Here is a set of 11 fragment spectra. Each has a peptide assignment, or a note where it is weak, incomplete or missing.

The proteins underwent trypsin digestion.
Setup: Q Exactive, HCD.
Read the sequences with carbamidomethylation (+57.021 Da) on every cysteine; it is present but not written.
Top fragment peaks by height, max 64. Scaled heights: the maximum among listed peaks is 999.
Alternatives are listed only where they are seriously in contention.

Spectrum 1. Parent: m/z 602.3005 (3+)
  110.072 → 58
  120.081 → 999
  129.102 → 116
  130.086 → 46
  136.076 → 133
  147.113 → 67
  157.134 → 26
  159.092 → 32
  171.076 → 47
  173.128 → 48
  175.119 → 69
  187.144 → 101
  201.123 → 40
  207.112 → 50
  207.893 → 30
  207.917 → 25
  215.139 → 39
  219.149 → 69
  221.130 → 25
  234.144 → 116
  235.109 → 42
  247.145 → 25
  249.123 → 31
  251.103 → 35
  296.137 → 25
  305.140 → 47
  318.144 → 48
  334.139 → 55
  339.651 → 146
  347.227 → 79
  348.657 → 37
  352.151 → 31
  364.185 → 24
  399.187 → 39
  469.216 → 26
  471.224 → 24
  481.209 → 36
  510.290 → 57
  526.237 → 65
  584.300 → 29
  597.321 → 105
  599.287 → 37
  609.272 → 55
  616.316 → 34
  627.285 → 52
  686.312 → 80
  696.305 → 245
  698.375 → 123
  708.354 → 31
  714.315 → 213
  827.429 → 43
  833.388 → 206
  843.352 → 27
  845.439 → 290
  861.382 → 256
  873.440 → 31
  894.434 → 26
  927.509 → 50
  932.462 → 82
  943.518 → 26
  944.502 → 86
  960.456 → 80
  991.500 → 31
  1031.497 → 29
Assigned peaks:
m/z 147.113: y1
m/z 234.144: y2
m/z 347.227: y3
m/z 510.290: y4
m/z 597.321: y5
m/z 698.375: y6
m/z 845.439: y7
m/z 944.502: y8
m/z 469.216: b5
m/z 235.109: b5²⁺
m/z 526.237: b6
m/z 627.285: b7
m/z 714.315: b8
m/z 861.382: b9
m/z 960.456: b10
m/z 129.102: y1-H2O
m/z 130.086: y1-NH3
m/z 827.429: y7-H2O
m/z 609.272: b7-H2O
m/z 305.140: b7-H2O²⁺
m/z 696.305: b8-H2O
m/z 348.657: b8-H2O²⁺
m/z 599.287: a7
m/z 833.388: a9
m/z 932.462: a10
m/z 173.128: int. LS-CO
m/z 201.123: int. LS
m/z 219.149: int. FV-CO
m/z 221.130: int. FT-CO
m/z 247.145: int. FV
m/z 249.123: int. FT
m/z 251.103: int. SY
m/z 334.139: int. TSY-H2O
m/z 352.151: int. TSY
m/z 364.185: int. SYL
m/z 120.081: imm. F
m/z 136.076: imm. Y
ID: RAD[Dehydrated]GSGTSFVFTSYLSK (0.60) or RADGS[Dehydrated]GTSFVFTSYLSK (0.25)
Too few site-determining ions to place the modification firmly.

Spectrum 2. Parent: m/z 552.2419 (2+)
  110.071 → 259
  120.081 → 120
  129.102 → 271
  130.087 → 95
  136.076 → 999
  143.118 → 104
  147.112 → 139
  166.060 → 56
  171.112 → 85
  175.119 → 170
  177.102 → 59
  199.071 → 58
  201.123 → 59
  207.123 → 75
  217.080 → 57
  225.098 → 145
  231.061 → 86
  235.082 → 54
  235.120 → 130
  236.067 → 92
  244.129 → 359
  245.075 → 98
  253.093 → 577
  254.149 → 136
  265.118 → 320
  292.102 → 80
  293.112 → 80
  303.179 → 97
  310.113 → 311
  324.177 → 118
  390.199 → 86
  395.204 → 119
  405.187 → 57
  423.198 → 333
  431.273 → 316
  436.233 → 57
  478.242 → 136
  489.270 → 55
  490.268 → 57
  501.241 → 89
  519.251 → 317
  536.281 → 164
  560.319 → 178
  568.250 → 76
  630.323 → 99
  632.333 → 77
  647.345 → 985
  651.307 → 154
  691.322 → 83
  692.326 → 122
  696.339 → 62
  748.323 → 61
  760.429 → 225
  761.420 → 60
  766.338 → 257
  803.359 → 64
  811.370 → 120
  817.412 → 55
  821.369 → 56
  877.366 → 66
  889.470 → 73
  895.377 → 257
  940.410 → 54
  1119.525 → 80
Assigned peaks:
m/z 244.129: y2
m/z 478.242: y4
m/z 696.339: y6
m/z 811.370: y7
m/z 940.410: y8
m/z 293.112: b2
m/z 265.118: a2
m/z 110.071: imm. H
m/z 120.081: imm. F
m/z 136.076: imm. Y
ID: YEDFAPHPQ (0.75)

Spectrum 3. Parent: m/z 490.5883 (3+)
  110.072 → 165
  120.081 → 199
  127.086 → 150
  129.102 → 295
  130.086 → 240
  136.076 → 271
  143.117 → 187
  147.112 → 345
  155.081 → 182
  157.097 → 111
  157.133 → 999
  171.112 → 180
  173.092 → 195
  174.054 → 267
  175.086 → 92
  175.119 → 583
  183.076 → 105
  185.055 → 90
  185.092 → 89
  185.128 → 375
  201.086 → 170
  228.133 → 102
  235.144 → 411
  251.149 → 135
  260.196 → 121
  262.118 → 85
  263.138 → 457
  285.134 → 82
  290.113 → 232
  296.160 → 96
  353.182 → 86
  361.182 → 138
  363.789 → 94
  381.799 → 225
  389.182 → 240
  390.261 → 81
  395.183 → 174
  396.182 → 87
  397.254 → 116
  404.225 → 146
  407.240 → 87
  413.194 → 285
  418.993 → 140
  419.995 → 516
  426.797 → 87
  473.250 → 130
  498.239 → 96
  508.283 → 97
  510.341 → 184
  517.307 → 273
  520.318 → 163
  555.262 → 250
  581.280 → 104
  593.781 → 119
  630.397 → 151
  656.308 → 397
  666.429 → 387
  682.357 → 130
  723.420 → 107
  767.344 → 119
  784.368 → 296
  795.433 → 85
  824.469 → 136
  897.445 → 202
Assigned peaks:
m/z 175.119: y1
m/z 361.182: y3
m/z 498.239: y4
m/z 555.262: y5
m/z 656.308: y6
m/z 784.368: y7
m/z 897.445: y8
m/z 593.781: y10²⁺
m/z 185.128: b2
m/z 767.344: y7-NH3
m/z 157.133: a2
m/z 389.182: int. VAW[Dioxidation]
m/z 110.072: imm. H
ID: AIVAW[Dioxidation]LQTGHADR (0.85)
Modified residues: dioxidation on W5 | Calculated monoisotopic mass: 1468.7423 Da | Precursor error: +0.5 ppm | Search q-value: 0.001 | Residues whose order the peaks leave open: A1-I2, A4-W5, A11-D12

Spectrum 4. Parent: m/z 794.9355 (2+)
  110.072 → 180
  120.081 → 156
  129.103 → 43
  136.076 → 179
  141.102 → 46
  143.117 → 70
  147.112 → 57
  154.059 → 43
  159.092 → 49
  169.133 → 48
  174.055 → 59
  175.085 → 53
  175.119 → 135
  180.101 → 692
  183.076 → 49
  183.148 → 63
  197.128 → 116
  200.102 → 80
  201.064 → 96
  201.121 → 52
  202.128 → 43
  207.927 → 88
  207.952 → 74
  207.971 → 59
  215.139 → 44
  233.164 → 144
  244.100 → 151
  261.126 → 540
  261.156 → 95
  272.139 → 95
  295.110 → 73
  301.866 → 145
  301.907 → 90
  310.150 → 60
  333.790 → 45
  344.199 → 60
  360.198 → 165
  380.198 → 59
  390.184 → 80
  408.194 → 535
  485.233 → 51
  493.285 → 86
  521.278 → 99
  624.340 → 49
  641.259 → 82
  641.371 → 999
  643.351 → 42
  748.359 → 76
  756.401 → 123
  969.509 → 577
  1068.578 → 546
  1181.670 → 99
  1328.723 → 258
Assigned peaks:
m/z 175.119: y1
m/z 360.198: y3
m/z 641.371: y6
m/z 756.401: y7
m/z 969.509: y9
m/z 1068.578: y10
m/z 1181.670: y11
m/z 1328.723: y12
m/z 261.126: b2
m/z 408.194: b3
m/z 521.278: b4
m/z 624.340: y6-NH3
m/z 197.128: b2-CH4SO
m/z 344.199: b3-CH4SO
m/z 390.184: b3-H2O
m/z 380.198: a3
m/z 493.285: a4
m/z 295.110: int. M[Oxidation]F
m/z 120.081: imm. F
ID: LM[Oxidation]FIVGK[Formyl]DPAIANR (0.90)
Modified residues: oxidation on M2 and formylation on K7 | Calculated monoisotopic mass: 1587.8443 Da | Precursor error: +7.6 ppm | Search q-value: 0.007 | Residues whose order the peaks leave open: L1-M2, G6-K7, P9-I11, A12-N13

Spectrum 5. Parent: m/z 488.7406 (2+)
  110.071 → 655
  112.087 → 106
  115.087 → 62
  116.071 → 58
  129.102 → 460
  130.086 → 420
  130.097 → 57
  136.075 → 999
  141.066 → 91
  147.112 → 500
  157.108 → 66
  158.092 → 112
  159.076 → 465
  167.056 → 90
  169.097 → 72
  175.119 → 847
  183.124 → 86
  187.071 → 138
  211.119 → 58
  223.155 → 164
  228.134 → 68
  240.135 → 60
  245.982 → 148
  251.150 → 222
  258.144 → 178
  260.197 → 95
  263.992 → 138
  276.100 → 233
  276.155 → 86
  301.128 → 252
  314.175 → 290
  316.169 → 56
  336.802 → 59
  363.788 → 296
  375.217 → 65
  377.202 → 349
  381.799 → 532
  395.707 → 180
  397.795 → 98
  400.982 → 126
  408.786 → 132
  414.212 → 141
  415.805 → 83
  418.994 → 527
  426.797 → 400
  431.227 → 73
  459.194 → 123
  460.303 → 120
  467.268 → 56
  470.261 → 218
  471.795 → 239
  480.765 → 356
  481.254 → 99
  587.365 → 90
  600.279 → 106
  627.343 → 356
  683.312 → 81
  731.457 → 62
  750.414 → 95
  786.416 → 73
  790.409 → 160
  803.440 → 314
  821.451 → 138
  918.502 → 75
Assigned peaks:
m/z 147.112: y1
m/z 276.155: y2
m/z 377.202: y3
m/z 627.343: y5
m/z 314.175: y5²⁺
m/z 790.409: y6
m/z 395.707: y6²⁺
m/z 431.227: y7²⁺
m/z 187.071: b2
m/z 600.279: b5
m/z 129.102: y1-H2O
m/z 130.086: y1-NH3
m/z 258.144: y2-H2O
m/z 683.312: b6-H2O
m/z 159.076: a2
m/z 414.212: int. YHI
m/z 110.071: imm. H
m/z 136.075: imm. Y
ID: DAYHITEK (0.99)
Modified residues: none | Calculated monoisotopic mass: 975.4662 Da | Precursor error: +0.5 ppm | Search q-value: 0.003 | Residues whose order the peaks leave open: H4-I5

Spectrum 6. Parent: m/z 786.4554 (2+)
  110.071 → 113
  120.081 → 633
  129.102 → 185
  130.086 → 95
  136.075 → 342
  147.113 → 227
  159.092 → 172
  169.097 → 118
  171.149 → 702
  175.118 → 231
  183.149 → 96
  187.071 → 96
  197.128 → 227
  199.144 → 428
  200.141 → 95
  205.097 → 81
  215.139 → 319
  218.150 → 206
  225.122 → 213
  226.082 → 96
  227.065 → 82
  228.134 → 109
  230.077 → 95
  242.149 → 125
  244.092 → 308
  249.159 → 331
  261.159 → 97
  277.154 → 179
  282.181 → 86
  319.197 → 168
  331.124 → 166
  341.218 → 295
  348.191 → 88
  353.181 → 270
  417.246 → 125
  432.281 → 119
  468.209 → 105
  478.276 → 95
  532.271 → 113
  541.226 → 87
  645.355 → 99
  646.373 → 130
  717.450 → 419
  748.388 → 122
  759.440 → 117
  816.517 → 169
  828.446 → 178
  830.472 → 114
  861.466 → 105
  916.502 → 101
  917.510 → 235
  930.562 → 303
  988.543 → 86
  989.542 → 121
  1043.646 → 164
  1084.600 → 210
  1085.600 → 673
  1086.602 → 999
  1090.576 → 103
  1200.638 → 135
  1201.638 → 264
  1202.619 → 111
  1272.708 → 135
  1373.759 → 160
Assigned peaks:
m/z 147.113: y1
m/z 218.150: y2
m/z 319.197: y3
m/z 432.281: y4
m/z 717.450: y7
m/z 816.517: y8
m/z 930.562: y9
m/z 1043.646: y10
m/z 1272.708: y12
m/z 1373.759: y13
m/z 199.144: b2
m/z 129.102: y1-H2O
m/z 130.086: y1-NH3
m/z 200.141: y2-H2O
m/z 282.181: b3-H2O
m/z 171.149: a2
m/z 331.124: int. TN[Deamidated]N
ID: VVTN[Deamidated]NLNVATLLTAK (0.60) or VVTNN[Deamidated]LNVATLLTAK (0.35)
Too few site-determining ions to place the modification firmly.

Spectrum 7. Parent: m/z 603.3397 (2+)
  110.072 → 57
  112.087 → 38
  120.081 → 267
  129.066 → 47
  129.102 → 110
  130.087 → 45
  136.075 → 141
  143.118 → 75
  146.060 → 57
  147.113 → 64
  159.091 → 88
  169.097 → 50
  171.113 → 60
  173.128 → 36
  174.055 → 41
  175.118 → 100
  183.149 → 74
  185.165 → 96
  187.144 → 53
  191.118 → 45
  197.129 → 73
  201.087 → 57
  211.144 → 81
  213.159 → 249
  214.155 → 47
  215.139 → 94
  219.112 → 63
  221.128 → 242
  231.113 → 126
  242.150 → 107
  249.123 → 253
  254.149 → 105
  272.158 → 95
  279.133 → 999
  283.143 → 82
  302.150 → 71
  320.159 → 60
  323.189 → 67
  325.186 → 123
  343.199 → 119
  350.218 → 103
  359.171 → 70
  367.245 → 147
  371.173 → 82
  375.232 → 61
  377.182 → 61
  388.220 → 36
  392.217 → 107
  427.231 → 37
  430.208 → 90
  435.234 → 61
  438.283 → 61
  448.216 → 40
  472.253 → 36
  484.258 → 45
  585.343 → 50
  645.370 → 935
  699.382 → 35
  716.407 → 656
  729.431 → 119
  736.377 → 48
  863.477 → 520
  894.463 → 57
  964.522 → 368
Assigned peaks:
m/z 279.133: y2
m/z 435.234: y3
m/z 645.370: y5
m/z 323.189: y5²⁺
m/z 716.407: y6
m/z 863.477: y7
m/z 964.522: y8
m/z 129.066: b2
m/z 242.150: b3
m/z 343.199: b4
m/z 699.382: y6-NH3
m/z 325.186: b4-H2O
m/z 472.253: b5-H2O
m/z 214.155: a3
m/z 143.118: int. GI-CO
m/z 169.097: int. AP
m/z 171.113: int. GI
m/z 183.149: int. PI-CO
m/z 187.144: int. IT-CO
m/z 191.118: int. FA-CO
m/z 197.129: int. IT-H2O
m/z 211.144: int. PI
m/z 215.139: int. IT
m/z 219.112: int. FA
m/z 221.128: int. TF-CO
m/z 231.113: int. TF-H2O
m/z 249.123: int. TF
m/z 254.149: int. GIT-H2O
m/z 272.158: int. GIT
m/z 302.150: int. TFA-H2O
m/z 320.159: int. TFA
m/z 367.245: int. PIR
m/z 438.283: int. APIR
m/z 112.087: imm. R-NH3
m/z 120.081: imm. F
m/z 136.075: imm. Y
ID: AGITFAPIRPY (0.99)
Modified residues: none | Calculated monoisotopic mass: 1204.6604 Da | Precursor error: +3.6 ppm | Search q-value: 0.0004 | Residues whose order the peaks leave open: A1-G2, P7-I8, P10-Y11

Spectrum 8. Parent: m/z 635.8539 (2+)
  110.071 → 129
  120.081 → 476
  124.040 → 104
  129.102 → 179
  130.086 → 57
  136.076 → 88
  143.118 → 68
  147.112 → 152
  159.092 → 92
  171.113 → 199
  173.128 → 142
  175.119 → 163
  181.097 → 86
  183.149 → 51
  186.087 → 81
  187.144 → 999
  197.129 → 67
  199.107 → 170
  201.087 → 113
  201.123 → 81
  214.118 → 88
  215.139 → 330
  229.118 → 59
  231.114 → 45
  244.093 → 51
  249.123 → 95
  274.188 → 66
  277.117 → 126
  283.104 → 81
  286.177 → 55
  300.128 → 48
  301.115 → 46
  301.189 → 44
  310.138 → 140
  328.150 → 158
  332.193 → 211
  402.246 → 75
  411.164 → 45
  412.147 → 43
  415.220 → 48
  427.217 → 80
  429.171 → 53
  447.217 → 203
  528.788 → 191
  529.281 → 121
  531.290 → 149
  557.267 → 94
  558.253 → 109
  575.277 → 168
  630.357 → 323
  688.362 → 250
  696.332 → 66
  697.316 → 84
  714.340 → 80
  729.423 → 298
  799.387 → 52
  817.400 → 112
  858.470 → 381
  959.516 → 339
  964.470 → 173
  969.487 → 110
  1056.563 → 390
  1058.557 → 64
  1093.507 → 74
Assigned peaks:
m/z 175.119: y1
m/z 274.188: y2
m/z 402.246: y3
m/z 531.290: y4
m/z 630.357: y5
m/z 729.423: y6
m/z 858.470: y7
m/z 959.516: y8
m/z 1056.563: y9
m/z 528.788: y9²⁺
m/z 215.139: b2
m/z 197.129: b2-H2O
m/z 187.144: a2
m/z 171.113: int. PT-CO
m/z 181.097: int. PT-H2O
m/z 199.107: int. PT
m/z 201.123: int. EV-CO
m/z 229.118: int. EV
m/z 310.138: int. PTE-H2O
m/z 328.150: int. PTE
m/z 427.217: int. PTEV
ID: TLPTEVVEQVR (0.99)
Modified residues: none | Calculated monoisotopic mass: 1269.6929 Da | Precursor error: +0.3 ppm | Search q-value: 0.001 | Residues whose order the peaks leave open: T1-L2

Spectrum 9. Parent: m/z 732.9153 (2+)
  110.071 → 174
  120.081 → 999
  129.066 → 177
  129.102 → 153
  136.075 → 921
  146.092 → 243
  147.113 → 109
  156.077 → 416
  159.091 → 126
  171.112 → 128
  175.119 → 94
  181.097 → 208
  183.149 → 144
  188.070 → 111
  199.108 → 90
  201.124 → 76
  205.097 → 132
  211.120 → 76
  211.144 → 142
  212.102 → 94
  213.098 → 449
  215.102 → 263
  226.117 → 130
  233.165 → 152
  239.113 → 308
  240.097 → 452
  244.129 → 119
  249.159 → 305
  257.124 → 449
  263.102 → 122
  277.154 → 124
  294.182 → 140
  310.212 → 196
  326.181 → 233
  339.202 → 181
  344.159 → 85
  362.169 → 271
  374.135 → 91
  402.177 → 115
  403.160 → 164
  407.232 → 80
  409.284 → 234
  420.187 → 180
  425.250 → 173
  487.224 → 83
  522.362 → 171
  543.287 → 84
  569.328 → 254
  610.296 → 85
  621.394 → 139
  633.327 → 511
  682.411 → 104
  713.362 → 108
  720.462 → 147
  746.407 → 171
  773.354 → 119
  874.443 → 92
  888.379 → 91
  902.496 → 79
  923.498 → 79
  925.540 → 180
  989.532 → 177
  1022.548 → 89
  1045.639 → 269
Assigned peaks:
m/z 156.077: y1
m/z 213.098: y2
m/z 326.181: y3
m/z 425.250: y4
m/z 1045.639: y10
m/z 257.124: b2
m/z 420.187: b3
m/z 239.113: b2-H2O
m/z 240.097: b2-NH3
m/z 402.177: b3-H2O
m/z 403.160: b3-NH3
m/z 713.362: b6-H2O
m/z 923.498: b8-H2O
m/z 310.212: int. PLV
m/z 344.159: int. YPT-H2O
m/z 362.169: int. YPT
m/z 409.284: int. PLVV
m/z 522.362: int. PLVVI
m/z 621.394: int. PTLPLV
m/z 110.071: imm. H
m/z 136.075: imm. Y
ID: QQYPTLPLVVIGH (0.99)
Modified residues: none | Calculated monoisotopic mass: 1463.8136 Da | Precursor error: +1.6 ppm | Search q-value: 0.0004 | Residues whose order the peaks leave open: P4-V9

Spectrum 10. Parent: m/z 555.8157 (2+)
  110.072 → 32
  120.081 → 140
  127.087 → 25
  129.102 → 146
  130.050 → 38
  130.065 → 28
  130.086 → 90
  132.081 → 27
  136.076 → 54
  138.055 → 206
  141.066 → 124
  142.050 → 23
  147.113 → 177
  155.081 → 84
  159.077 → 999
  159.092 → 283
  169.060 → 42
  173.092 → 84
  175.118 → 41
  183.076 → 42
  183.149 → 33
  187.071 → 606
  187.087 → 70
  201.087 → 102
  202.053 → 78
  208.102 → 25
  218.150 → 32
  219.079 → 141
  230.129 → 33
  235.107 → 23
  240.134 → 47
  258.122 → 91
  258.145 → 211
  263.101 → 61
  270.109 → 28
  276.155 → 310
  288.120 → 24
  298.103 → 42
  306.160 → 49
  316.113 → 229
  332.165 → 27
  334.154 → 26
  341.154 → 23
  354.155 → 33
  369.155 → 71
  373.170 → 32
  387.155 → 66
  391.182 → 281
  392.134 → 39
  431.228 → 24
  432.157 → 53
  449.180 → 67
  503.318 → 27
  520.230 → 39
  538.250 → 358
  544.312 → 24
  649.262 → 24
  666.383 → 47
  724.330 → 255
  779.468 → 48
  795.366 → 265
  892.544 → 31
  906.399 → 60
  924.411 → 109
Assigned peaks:
m/z 147.113: y1
m/z 218.150: y2
m/z 503.318: y5
m/z 666.383: y6
m/z 779.468: y7
m/z 892.544: y8
m/z 219.079: b2
m/z 332.165: b3
m/z 129.102: y1-H2O
m/z 130.086: y1-NH3
m/z 155.081: b2-CH4SO
m/z 544.312: b5-CH4SO
m/z 136.076: imm. Y
ID: AM[Oxidation]ILYATLAK (0.90)
Modified residues: oxidation on M2 | Calculated monoisotopic mass: 1109.6155 Da | Precursor error: +1.2 ppm | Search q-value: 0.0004 | Residues whose order the peaks leave open: A1-M2, A6-L8

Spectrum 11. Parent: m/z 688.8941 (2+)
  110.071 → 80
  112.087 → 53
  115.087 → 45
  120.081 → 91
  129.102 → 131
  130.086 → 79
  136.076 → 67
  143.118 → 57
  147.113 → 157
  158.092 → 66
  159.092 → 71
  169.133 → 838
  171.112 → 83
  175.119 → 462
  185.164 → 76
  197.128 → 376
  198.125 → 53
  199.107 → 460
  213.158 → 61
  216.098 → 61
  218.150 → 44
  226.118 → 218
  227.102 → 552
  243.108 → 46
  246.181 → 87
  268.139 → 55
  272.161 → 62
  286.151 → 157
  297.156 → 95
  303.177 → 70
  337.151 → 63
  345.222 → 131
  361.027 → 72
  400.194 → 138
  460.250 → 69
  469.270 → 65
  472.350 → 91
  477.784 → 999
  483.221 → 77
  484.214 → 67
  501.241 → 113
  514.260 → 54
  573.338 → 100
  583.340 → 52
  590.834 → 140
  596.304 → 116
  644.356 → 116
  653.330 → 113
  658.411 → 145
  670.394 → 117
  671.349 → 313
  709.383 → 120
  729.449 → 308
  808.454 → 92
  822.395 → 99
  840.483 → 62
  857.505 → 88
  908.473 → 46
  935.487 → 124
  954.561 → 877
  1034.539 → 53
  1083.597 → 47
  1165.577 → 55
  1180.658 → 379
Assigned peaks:
m/z 147.113: y1
m/z 246.181: y2
m/z 472.350: y4
m/z 658.411: y6
m/z 729.449: y7
m/z 857.505: y8
m/z 954.561: y9
m/z 477.784: y9²⁺
m/z 1083.597: y10
m/z 1180.658: y11
m/z 590.834: y11²⁺
m/z 197.128: b2
m/z 129.102: y1-H2O
m/z 130.086: y1-NH3
m/z 840.483: y8-NH3
m/z 469.270: y9-NH3²⁺
m/z 169.133: a2
m/z 185.164: int. LV-CO
m/z 198.125: int. PQ-CO
m/z 199.107: int. PE-CO
m/z 213.158: int. LV
m/z 226.118: int. PQ
m/z 227.102: int. PE
m/z 297.156: int. PQA
m/z 483.221: int. PQAGE
m/z 596.304: int. PQAGEL
ID: PVPEPQAGELLVK (0.99)
Modified residues: none | Calculated monoisotopic mass: 1375.7711 Da | Precursor error: +1.8 ppm | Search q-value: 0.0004 | Residues whose order the peaks leave open: P1-V2, G8-E9